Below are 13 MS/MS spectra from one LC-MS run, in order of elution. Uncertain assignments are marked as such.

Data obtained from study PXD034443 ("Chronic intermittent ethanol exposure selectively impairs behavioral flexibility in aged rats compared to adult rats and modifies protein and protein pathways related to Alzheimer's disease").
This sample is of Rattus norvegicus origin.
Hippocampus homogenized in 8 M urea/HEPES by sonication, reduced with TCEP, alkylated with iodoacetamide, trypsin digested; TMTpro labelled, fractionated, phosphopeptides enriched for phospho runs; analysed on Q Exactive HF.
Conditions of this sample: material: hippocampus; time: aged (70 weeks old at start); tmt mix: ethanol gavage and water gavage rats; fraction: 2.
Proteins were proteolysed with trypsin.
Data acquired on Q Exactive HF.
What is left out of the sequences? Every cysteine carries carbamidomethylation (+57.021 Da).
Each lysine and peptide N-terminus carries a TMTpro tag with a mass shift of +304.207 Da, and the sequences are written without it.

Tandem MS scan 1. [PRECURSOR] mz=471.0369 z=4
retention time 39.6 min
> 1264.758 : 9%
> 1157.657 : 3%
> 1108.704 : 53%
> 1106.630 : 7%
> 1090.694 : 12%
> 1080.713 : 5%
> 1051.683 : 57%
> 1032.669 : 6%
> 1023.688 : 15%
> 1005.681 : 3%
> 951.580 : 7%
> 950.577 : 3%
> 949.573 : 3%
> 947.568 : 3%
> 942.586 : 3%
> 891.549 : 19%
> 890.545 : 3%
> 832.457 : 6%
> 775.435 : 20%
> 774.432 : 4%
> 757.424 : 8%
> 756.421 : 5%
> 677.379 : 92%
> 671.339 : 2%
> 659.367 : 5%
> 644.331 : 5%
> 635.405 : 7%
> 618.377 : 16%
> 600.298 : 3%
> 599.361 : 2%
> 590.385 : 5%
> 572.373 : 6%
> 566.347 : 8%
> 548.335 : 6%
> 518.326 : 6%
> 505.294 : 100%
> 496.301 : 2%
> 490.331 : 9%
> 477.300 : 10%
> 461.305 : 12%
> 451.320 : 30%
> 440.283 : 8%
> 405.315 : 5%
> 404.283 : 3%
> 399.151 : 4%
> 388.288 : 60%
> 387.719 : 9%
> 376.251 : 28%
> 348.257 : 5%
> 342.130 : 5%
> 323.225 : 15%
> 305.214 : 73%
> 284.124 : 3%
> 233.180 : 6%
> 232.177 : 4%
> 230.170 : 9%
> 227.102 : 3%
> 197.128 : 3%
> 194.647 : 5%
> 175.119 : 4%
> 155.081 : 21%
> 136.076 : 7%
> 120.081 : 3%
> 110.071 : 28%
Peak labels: y1 = 451.320, y2 = 566.347, y3 = 677.379, y4 = 774.432, y4 2+ = 387.719, b1 = 376.251, b2 = 505.294, b3 = 618.377, y2-H2O = 548.335, y3-H2O = 659.367, y4-H2O = 756.421, b4-H2O = 1032.669, a1 = 348.257, a2 = 477.300, a3 = 590.385, cleaved tag = 305.214
Suggested sequence: AEIKGPE[-18.0106]DK (confidence 0.75); or AEIKGPED[-18.0106]K (confidence 0.15)
Positional isomers that this scan does not fully resolve.
Measured neutral mass: 1880.118 Da

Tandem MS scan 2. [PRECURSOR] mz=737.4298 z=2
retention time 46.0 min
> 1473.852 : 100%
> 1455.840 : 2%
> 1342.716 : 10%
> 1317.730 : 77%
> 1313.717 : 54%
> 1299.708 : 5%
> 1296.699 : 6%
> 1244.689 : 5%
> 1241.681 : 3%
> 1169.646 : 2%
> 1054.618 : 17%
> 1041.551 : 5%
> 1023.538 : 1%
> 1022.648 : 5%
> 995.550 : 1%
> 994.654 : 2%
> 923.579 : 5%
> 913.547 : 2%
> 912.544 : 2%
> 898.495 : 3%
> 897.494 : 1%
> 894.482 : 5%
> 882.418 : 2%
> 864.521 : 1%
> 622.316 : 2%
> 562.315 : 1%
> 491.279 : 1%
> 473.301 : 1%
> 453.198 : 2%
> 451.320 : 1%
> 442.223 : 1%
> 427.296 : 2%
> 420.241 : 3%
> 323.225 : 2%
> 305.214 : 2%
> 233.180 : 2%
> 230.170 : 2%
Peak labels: none
Suggested sequence: none found
Measured neutral mass: 1472.845 Da

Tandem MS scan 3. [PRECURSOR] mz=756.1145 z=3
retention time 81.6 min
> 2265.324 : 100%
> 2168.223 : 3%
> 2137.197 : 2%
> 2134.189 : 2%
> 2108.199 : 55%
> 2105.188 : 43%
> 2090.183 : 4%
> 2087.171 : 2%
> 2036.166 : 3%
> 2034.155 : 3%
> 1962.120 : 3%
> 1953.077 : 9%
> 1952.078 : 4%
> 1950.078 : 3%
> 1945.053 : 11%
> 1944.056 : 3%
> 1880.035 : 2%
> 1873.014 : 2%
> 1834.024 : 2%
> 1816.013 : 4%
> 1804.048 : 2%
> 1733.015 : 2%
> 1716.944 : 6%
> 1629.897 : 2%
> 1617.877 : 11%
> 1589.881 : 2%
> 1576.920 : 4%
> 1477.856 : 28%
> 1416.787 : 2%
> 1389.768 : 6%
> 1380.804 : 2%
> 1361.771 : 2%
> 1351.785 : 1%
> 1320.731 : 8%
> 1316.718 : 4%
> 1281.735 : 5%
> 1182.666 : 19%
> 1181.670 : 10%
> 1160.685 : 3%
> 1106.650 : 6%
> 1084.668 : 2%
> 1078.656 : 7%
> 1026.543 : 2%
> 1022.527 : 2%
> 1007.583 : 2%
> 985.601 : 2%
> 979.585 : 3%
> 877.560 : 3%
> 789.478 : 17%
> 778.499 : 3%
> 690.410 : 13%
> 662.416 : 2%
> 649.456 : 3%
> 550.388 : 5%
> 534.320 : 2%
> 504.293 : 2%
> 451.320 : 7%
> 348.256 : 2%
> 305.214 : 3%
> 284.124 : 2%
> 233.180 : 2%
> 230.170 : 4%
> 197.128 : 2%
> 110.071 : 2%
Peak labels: y1 = 451.320, y2 = 550.388, y3 = 649.456, y4 = 778.499, y5 = 877.560, y8 = 1182.666, y9 = 1281.735, y10 = 1380.804, y11 = 1477.856, y12 = 1576.920, y14 = 1733.015, y15 = 1804.048, b3 = 534.320, b5 = 690.410, b6 = 789.478, b8 = 985.601, b9 = 1084.668, b12 = 1389.768, b14 = 1617.877, b15 = 1716.944, b16 = 1816.013, a5 = 662.416, a12 = 1361.771, a14 = 1589.881, cleaved tag = 305.214
Suggested sequence: GTAGVVPVVPGEVEVVK with a sodium ion in place of a proton (+21.982 Da) (unlocalised) (confidence 0.90)
Protein's organism: Rattus norvegicus | Measured neutral mass: 2265.322 Da

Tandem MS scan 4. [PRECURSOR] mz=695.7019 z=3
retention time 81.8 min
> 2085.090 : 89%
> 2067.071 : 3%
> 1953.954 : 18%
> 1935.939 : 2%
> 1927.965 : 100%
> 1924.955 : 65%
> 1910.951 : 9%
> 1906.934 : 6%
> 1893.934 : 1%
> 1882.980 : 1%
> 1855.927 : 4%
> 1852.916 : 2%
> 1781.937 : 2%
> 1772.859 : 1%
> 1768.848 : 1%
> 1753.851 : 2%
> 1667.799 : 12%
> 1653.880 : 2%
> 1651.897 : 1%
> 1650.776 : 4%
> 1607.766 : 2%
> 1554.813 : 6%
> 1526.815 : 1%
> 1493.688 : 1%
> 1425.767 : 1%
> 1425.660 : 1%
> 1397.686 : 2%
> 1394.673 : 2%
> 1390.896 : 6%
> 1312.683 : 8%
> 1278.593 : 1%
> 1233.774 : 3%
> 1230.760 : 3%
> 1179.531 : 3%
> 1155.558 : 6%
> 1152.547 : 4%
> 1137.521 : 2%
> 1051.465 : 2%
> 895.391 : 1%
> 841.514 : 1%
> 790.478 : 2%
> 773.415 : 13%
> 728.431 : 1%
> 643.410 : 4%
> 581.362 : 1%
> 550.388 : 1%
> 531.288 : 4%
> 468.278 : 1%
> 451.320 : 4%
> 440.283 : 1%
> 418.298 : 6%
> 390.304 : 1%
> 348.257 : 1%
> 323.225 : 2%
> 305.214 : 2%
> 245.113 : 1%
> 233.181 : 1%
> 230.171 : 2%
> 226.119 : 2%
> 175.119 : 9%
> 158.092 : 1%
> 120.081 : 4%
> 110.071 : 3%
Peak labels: y1 = 175.119, y4 = 531.288, y6 = 773.415, y14 = 1667.799, b1 = 418.298, b3 = 643.410, b4 = 790.478, b9 = 1312.683, b10 = 1425.767, b11 = 1554.813, b12 = 1653.880, b13 = 1781.937, y1-NH3 = 158.092, y9-NH3 = 1051.465, y10-NH3 = 1179.531, y11-NH3 = 1278.593, y12-NH3 = 1425.660, y14-NH3 = 1650.776, a1 = 390.304, a11 = 1526.815, prec = 2085.090, immonium F = 120.081, cleaved tag = 305.214
Suggested sequence: LPQFVQSADLEVQER + a sodium ion in place of a proton (+21.982 Da) (site open) (confidence 0.90)
Protein's organism: Rattus norvegicus | Measured neutral mass: 2084.084 Da

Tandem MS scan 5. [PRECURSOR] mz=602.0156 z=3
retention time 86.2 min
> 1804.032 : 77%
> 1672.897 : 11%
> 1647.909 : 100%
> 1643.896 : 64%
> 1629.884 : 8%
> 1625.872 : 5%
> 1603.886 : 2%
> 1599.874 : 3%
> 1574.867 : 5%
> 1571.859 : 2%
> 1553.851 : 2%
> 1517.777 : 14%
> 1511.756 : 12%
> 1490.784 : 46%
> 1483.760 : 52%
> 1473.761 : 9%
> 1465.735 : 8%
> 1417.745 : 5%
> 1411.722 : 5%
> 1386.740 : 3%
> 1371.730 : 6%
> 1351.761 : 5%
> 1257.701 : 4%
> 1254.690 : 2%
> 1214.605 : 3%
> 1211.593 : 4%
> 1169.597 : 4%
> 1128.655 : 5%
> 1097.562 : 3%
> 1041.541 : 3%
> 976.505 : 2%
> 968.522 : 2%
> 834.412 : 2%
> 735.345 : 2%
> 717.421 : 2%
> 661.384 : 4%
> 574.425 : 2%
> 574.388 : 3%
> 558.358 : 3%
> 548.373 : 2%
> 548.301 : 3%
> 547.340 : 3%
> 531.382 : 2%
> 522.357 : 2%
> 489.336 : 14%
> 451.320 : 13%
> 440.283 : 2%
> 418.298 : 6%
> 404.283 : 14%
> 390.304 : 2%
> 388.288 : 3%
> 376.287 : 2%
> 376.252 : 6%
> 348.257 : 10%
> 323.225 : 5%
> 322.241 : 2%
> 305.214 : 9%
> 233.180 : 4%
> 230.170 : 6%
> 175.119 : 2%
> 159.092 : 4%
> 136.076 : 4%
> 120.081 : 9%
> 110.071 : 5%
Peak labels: y1 = 451.320, y2 = 522.357, y7 = 1128.655, y8 = 1257.701, y9 = 1386.740, b1 = 418.298, b2 = 547.340, b6 = 1041.541, b7 = 1169.597, a1 = 390.304, prec = 1804.032, cleaved tag = 305.214
Suggested sequence: LEETLEQLAK plus a sodium ion in place of a proton (+21.982 Da), site not determined (confidence 0.35); or something else (confidence 0.65)
Measured neutral mass: 1803.025 Da

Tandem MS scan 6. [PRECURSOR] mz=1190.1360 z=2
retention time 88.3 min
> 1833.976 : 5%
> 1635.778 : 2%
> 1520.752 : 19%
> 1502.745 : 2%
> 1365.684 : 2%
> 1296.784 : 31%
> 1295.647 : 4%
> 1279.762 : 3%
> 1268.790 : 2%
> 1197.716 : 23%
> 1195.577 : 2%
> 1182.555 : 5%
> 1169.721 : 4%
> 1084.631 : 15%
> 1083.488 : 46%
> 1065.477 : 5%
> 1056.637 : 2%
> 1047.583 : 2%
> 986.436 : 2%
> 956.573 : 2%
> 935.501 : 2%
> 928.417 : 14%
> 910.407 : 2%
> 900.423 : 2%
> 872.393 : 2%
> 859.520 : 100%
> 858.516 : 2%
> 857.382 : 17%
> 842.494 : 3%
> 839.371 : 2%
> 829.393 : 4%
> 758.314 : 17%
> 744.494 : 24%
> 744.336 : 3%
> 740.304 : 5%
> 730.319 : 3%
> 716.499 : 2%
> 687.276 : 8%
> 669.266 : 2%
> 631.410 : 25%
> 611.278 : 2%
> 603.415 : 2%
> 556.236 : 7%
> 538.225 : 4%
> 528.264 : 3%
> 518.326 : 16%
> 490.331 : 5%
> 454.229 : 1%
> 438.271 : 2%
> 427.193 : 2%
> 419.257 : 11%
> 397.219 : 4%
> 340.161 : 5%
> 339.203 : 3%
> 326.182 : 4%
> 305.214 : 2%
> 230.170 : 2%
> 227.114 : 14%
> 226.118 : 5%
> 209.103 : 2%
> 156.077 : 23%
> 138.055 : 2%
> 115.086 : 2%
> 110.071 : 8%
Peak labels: y1 = 156.077, y2 = 227.114, y3 = 326.182, y4 = 397.219, y5 = 528.264, y7 = 744.336, y9 = 872.393, y11 = 986.436, y12 = 1083.488, y13 = 1182.555, y14 = 1295.647, y16 = 1520.752, y17 = 1635.778, b1 = 419.257, b2 = 518.326, b3 = 631.410, b4 = 744.494, b5 = 859.520, b6 = 956.573, b7 = 1084.631, b8 = 1197.716, b9 = 1296.784, y2-H2O = 209.103, y12-H2O = 1065.477, y16-H2O = 1502.745, b5-NH3 = 842.494, b9-NH3 = 1279.762, a2 = 490.331, a3 = 603.415, a4 = 716.499, a7 = 1056.637, a8 = 1169.721, a9 = 1268.790, int(PQ) = 226.118, int(PQL) = 339.203, int(PGGGA) = 340.161, int(PGGGAS) = 427.193, int(PQLV) = 438.271, int(LDPQ) = 454.229, immonium H = 110.071, cleaved tag = 305.214
Suggested sequence: NVLLDPQLVPGGGASEMAVAH (confidence 0.99)
Chemical formula: C98[13C]7H172N26[15N]2O32S | Intensity explained: 80% | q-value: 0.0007 | Protein's organism: Rattus norvegicus | Measured neutral mass: 2378.257 Da | Stretches of unproven order: G13-A14, S15-E16

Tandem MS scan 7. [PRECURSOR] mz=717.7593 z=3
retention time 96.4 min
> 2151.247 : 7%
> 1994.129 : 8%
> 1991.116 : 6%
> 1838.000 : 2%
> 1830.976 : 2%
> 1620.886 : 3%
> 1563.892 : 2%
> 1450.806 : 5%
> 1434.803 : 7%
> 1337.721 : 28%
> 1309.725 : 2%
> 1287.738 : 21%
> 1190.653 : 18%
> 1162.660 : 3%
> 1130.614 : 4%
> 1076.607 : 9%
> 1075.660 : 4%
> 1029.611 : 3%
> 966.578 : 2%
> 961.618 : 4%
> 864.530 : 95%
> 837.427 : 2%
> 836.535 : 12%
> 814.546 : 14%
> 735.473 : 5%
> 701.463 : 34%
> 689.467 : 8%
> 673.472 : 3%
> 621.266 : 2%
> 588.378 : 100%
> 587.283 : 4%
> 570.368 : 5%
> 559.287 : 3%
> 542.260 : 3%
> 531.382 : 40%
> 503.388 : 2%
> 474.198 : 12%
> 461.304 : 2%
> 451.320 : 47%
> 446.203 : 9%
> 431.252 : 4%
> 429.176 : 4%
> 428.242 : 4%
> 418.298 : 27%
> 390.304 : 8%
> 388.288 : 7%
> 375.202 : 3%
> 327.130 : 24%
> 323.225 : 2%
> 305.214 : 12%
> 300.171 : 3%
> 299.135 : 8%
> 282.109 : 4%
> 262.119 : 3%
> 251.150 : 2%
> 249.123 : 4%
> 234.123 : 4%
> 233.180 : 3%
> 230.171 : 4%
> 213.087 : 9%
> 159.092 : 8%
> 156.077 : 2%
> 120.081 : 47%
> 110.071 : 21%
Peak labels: y1 = 451.320, y2 = 588.378, y3 = 701.463, y4 = 814.546, y5 = 961.618, y6 = 1075.660, y8 = 1287.738, y9 = 1434.803, y10 = 1620.886, b1 = 418.298, b2 = 531.382, b4 = 864.530, b6 = 1076.607, b7 = 1190.653, b8 = 1337.721, b9 = 1450.806, b10 = 1563.892, y2-H2O = 570.368, a1 = 390.304, a2 = 503.388, a3 = 689.467, a4 = 836.535, a7 = 1162.660, a8 = 1309.725, prec = 2151.247, int(PD) = 213.087, int(NF-CO) = 234.123, int(IH) = 251.150, int(NF) = 262.119, int(IW) = 300.171, int(PDN) = 327.130, int(NFL) = 375.202, int(FPDN) = 474.198, int(PDNFL) = 587.283, immonium H = 110.071, immonium F = 120.081, immonium W = 159.092, cleaved tag = 305.214
Suggested sequence: IIWFPDNFLIHK (confidence 0.99)
Chemical formula: C94[13C]14H161N19[15N]4O22 | Intensity explained: 86% | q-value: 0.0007 | Protein's organism: Rattus norvegicus | Measured neutral mass: 2150.256 Da | Stretches of unproven order: P5-D6

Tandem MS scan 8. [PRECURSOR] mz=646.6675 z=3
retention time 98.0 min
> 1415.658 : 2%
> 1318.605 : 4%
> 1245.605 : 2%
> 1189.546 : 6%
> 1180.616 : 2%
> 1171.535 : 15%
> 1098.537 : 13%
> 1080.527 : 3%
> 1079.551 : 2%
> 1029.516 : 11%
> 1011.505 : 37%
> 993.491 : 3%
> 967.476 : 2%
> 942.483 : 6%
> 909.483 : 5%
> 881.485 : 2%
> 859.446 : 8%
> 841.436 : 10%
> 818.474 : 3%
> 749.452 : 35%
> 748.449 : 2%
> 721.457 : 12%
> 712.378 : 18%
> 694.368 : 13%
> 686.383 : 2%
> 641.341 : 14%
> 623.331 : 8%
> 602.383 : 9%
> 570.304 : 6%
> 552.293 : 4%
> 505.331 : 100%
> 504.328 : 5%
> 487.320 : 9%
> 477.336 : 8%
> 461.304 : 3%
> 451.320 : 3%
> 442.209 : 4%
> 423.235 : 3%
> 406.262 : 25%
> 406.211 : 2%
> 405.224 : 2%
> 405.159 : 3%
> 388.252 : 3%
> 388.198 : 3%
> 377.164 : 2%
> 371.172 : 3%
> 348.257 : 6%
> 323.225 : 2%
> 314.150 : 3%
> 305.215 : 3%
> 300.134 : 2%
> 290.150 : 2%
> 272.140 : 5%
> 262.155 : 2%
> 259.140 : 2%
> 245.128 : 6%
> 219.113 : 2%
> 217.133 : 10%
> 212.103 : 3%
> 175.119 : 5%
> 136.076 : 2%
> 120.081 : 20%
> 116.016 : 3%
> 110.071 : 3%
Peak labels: none
Suggested sequence: unknown
Measured neutral mass: 1936.981 Da

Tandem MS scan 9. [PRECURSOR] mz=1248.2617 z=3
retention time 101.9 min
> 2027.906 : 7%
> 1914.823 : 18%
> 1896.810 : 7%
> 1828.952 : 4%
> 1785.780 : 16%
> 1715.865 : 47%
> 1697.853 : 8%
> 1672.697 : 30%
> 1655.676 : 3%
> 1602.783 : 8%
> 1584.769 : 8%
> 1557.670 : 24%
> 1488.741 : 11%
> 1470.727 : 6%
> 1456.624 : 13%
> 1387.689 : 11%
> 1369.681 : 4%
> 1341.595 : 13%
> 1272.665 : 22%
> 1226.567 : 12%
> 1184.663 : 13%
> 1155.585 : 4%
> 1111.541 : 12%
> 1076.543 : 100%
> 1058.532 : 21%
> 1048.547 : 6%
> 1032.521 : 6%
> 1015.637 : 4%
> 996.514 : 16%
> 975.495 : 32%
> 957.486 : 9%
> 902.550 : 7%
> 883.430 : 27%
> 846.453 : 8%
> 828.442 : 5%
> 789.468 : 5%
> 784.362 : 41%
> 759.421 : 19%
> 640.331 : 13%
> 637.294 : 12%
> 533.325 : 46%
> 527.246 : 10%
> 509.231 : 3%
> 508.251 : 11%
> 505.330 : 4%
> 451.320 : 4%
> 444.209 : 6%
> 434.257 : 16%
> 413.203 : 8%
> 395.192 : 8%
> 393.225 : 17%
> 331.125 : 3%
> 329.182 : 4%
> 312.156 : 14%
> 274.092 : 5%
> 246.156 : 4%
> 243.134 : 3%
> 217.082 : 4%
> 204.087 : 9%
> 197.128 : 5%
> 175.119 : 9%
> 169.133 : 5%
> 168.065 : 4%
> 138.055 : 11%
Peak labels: y1 = 175.119, y2 = 246.156, y3 = 393.225, y4 = 508.251, y5 = 637.294, y6 = 784.362, y7 = 883.430, y8 = 996.514, y9 = 1111.541, y10 = 1226.567, y11 = 1341.595, y12 = 1456.624, y13 = 1557.670, y14 = 1672.697, y15 = 1785.780, y16 = 1914.823, y17 = 2027.906, b1 = 434.257, b2 = 533.325, b4 = 759.421, b5 = 846.453, b6 = 975.495, b7 = 1076.543, b9 = 1272.665, b10 = 1387.689, b11 = 1488.741, b12 = 1602.783, b13 = 1715.865, b14 = 1828.952, y14-NH3 = 1655.676, y16-H2O = 1896.810, b5-H2O = 828.442, b6-H2O = 957.486, b7-H2O = 1058.532, b8-H2O = 1155.585, b10-H2O = 1369.681, b11-H2O = 1470.727, b12-H2O = 1584.769, b13-H2O = 1697.853, a2 = 505.330, a7 = 1048.547, int(VP-CO) = 169.133, int(VP) = 197.128, int(ES) = 217.082, int(IE) = 243.134, int(PVD) = 312.156, int(TNL) = 329.182, int(DTN) = 331.125, int(VPES) = 413.203, int(DTNL) = 444.209, int(PVDTN) = 527.246, int(PVDTNL) = 640.331
Suggested sequence: EVPESETPVDTNLIELDTN[+0.9840]DDDIVFEDFAR (confidence 0.99)
Chemical formula: C156[13C]7H249N35[15N]2O63 | Intensity explained: 91% | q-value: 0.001 | Protein's organism: Rattus norvegicus | Measured neutral mass: 3741.763 Da | Stretches of unproven order: P3-E4, P8-V9

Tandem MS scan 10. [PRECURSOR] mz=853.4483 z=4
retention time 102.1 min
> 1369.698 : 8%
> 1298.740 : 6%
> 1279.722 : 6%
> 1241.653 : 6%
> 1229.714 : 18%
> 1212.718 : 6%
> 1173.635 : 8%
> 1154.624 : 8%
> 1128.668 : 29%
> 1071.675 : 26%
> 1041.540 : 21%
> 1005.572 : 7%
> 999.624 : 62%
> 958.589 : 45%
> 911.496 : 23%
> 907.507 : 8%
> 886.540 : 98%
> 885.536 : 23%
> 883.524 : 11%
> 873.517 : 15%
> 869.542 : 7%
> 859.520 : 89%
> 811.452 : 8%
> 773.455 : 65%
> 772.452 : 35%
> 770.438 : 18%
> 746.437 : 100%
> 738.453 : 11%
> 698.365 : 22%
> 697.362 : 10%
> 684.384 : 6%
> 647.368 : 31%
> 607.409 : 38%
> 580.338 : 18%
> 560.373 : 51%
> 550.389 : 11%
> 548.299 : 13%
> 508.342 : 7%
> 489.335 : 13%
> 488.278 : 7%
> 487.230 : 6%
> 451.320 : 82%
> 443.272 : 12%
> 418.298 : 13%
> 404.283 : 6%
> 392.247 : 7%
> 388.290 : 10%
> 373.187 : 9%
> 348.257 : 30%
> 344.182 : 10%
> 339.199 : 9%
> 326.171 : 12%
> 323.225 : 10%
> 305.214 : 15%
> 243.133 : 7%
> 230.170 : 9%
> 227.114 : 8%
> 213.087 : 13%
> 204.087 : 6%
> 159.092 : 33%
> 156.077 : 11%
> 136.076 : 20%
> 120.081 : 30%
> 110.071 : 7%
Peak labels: y1 = 451.320, y2 = 550.389, y3 = 607.409, y4 = 770.438, y5 = 883.524, b3 = 548.299, b4 = 647.368, b5 = 746.437, b6 = 859.520, b7 = 958.589, b8 = 1071.675, a1 = 348.257, int(PFQ) = 373.187, int(PFQN) = 487.230, immonium F = 120.081, immonium W = 159.092, cleaved tag = 305.214
Suggested sequence: AGDVVLVIPFQNPEEQDEGWLM[+31.9898]GVK (confidence 0.35); or something else (confidence 0.65)
Measured neutral mass: 3409.764 Da

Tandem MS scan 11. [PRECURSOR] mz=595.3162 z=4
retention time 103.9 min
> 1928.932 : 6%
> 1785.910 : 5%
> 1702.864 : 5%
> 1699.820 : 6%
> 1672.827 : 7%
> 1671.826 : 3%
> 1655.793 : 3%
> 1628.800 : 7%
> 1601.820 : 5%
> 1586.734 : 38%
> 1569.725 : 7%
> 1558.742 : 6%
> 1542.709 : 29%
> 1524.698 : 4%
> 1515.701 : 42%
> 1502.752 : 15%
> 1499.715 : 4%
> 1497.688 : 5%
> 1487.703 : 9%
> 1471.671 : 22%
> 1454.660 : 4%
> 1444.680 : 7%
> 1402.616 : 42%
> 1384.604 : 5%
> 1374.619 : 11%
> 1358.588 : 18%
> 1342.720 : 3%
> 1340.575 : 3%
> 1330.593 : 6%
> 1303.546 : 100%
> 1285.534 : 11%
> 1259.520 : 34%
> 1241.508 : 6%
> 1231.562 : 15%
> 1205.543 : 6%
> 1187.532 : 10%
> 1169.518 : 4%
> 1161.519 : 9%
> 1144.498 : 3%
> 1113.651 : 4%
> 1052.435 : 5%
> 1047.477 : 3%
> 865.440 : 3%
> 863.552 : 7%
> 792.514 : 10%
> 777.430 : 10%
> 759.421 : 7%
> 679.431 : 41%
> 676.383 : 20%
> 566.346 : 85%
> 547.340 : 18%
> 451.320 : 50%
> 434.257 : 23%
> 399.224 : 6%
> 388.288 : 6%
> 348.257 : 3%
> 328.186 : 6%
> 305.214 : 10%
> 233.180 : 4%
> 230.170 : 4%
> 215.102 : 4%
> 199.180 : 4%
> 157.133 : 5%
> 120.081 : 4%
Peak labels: y1 = 451.320, y2 = 566.346, y3 = 679.431, y4 = 792.514, y5 = 863.552, y9 = 1342.720, y10 = 1502.752, y11 = 1601.820, y12 = 1702.864, b1 = 434.257, b2 = 547.340, b3 = 676.383, b4 = 777.430, b8 = 1303.546, b9 = 1402.616, b10 = 1515.701, b11 = 1586.734, b12 = 1699.820, b4-H2O = 759.421, b8-H2O = 1285.534, b9-H2O = 1384.604, b10-H2O = 1497.688, a9 = 1374.619, a10 = 1487.703, a11 = 1558.742, a12 = 1671.826, cleaved tag = 305.214
Suggested sequence: ELETVCNDVLALLDK and a calcium ion in place of two protons (+37.947 Da), position not fixed by the fragments (confidence 0.90)
Protein's organism: Rattus norvegicus | Measured neutral mass: 2377.236 Da

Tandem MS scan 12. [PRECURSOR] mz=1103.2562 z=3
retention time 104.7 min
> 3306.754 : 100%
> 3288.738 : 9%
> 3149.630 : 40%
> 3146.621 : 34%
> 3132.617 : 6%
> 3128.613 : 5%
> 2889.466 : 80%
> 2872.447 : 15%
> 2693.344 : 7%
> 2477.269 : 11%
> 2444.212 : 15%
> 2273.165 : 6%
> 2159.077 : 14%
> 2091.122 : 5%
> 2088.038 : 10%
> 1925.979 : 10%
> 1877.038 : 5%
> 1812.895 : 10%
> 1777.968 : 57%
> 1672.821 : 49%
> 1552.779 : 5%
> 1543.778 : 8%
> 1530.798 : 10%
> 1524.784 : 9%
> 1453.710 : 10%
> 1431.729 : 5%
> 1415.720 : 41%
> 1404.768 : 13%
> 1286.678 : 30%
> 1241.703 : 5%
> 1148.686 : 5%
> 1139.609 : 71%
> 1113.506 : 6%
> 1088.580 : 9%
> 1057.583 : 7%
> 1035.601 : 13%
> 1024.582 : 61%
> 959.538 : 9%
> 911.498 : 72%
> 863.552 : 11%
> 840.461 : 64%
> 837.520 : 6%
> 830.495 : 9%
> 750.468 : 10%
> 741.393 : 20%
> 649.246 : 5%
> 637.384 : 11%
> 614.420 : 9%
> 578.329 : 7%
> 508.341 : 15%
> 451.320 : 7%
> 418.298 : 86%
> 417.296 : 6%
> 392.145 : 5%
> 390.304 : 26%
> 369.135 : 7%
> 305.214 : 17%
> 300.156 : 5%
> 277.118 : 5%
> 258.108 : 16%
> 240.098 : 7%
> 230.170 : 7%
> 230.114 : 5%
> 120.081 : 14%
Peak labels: none
Suggested sequence: unassigned
Measured neutral mass: 3306.747 Da

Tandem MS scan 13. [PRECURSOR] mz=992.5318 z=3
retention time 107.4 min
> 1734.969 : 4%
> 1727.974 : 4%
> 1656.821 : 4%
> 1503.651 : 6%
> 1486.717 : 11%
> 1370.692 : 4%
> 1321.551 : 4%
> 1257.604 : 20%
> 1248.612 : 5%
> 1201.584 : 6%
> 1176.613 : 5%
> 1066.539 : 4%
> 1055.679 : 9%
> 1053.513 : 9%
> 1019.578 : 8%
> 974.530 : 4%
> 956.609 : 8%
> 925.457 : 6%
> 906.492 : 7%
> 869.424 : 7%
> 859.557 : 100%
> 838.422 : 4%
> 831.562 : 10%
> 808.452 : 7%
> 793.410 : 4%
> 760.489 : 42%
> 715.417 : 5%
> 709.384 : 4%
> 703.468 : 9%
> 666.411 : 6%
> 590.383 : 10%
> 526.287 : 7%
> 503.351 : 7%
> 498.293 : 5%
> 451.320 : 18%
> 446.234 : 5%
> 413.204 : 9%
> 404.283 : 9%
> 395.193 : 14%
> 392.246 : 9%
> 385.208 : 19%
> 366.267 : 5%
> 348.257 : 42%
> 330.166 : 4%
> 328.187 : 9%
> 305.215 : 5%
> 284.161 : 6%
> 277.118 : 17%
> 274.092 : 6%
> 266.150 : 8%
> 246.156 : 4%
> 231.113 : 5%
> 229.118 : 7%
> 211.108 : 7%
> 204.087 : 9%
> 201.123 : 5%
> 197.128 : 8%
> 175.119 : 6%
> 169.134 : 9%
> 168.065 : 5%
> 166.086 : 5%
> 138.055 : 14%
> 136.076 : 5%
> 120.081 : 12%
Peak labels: y1 = 166.086, y13 = 1248.612, b1 = 404.283, b2 = 503.351, b3 = 590.383, b4 = 703.468, b5 = 760.489, b6 = 859.557, b7 = 956.609, b8 = 1055.679, b14 = 1727.974, y2-H2O = 277.118, a6 = 831.562, int(PVS-H2O) = 266.150, int(PVS) = 284.161, int(SEL) = 330.166, int(PVSE) = 413.204, int(PVSEL) = 526.287, immonium F = 120.081, cleaved tag = 305.215
Suggested sequence: VVSIGVPVSELLDDPSGPAGSLTSVEF (confidence 0.90)
Chemical formula: C127[13C]7H216N28[15N]2O45 | Intensity explained: 44% | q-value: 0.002 | Protein's organism: Rattus norvegicus | Measured neutral mass: 2974.574 Da | Stretches of unproven order: S9-D14, P15-E26